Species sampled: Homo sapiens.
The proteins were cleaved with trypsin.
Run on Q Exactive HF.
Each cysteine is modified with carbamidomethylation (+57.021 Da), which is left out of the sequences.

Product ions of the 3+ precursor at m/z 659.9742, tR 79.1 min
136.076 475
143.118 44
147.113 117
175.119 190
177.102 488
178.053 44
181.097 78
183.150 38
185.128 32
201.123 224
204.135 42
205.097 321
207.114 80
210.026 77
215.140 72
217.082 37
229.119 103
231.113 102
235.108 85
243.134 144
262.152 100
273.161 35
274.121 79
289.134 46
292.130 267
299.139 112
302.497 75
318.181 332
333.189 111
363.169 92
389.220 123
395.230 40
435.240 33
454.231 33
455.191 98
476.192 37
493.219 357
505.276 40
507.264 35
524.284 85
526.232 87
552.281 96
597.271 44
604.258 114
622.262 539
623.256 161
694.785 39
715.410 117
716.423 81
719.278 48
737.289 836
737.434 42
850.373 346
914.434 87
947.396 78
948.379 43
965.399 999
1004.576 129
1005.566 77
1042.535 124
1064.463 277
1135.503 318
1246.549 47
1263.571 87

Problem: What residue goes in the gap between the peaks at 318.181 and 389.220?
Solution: Gap of 71.039 observed, consistent with residue mass 71.037 for alanine (A).

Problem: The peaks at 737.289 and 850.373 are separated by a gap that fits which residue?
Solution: Here the gap is 113.084, a match for leucine or isoleucine (L/I) with its residue mass of 113.084.

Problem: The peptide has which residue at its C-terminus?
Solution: R, that is, arginine.

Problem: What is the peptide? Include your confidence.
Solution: {"GFLAYYQAVDLDECASR": "99%"}

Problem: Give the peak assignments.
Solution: y1 +R = 175.119, y2 +S = 262.152, y3 +A = 333.189, y4 +C = 493.219, y5 +E = 622.262, y6 +D = 737.289, y7 +L = 850.373, y8 +D = 965.399, y9 +V = 1064.463, y10 +A = 1135.503, y11 +Q = 1263.571, b2 +GF = 205.097, b3 +L = 318.181, b4 +A = 389.220, b5 +Y = 552.281, b8 +YQA = 914.434, y4-NH3 = 476.192, y5-H2O = 604.258, y6-H2O = 719.278, y8-H2O = 947.396, y8-NH3 = 948.379, y11-NH3 = 1246.549, a2 = 177.102, a5 = 524.284, internal-LA = 185.128, internal-DL-CO = 201.123, internal-AY-CO = 207.114, internal-DL = 229.119, internal-AY = 235.108, internal-YQ = 292.130, internal-YQA = 363.169, internal-YYQ = 455.191, internal-AYYQ = 526.232, immonium Y = 136.076

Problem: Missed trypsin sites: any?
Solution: No, none.

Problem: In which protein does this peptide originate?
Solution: Complement C1r subcomponent (C1R, P00736), residues 133 to 149.

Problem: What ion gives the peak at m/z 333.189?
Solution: The peak at m/z 333.189 comes from y3, that is, the last 3 residues (ASR), charge 1+.